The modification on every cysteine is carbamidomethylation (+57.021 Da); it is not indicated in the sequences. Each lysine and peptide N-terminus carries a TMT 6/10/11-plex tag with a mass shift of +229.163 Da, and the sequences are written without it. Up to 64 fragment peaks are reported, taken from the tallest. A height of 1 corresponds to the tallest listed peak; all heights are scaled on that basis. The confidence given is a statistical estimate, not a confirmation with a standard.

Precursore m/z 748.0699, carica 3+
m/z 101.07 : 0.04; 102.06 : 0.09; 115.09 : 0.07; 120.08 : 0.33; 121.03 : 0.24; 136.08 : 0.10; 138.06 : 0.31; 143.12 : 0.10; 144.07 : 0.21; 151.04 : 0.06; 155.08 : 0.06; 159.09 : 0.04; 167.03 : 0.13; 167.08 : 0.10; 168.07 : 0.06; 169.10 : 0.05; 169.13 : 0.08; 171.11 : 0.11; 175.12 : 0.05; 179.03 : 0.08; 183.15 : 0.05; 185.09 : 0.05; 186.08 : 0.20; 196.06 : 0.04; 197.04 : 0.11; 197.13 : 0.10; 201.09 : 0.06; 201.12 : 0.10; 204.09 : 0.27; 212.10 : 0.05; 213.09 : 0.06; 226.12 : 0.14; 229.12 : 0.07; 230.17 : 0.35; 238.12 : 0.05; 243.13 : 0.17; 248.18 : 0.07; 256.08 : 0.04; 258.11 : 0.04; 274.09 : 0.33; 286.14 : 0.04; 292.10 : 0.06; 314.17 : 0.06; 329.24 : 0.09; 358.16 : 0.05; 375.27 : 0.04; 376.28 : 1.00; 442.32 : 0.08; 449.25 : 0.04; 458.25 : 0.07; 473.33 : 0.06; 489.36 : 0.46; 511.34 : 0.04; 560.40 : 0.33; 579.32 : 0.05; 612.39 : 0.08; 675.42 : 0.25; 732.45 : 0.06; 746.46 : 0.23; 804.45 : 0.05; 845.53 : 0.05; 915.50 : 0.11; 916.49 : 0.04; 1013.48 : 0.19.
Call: VLS(ph)TSTDLEAAVADALK
Confidence: more likely than not, 65%
Alternatives: VLSTS(ph)TDLEAAVADALK (less likely, 15%); VLST(ph)STDLEAAVADALK (less likely, 15%); VLSTST(ph)DLEAAVADALK (less likely, 5%)
The site of the modification is ambiguous.
Taxon: Homo sapiens
Fragment annotation for the leading candidate:
376.28	y1
489.36	y2
230.17	whole tag
560.40	y3
675.42	y4
746.46	y5
1013.48	b7
915.50	b7-H3PO4
329.24	b1
102.06	immonium E
612.39	b4-H3PO4
442.32	b2
314.17	internal-LEA
845.53	y6
358.16	internal-DLE
286.14	internal-VAD
511.34	b3-H3PO4
916.49	b7-H3PO4 iso1
258.11	internal-ADA

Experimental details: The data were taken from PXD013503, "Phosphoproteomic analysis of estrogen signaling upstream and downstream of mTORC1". The sample under study is from Homo sapiens. Sample conditions: strain: MCF-7; material: cells; mixed conditions: estrogen; estrogen plus rapamycin. The measurements were made on Q Exactive.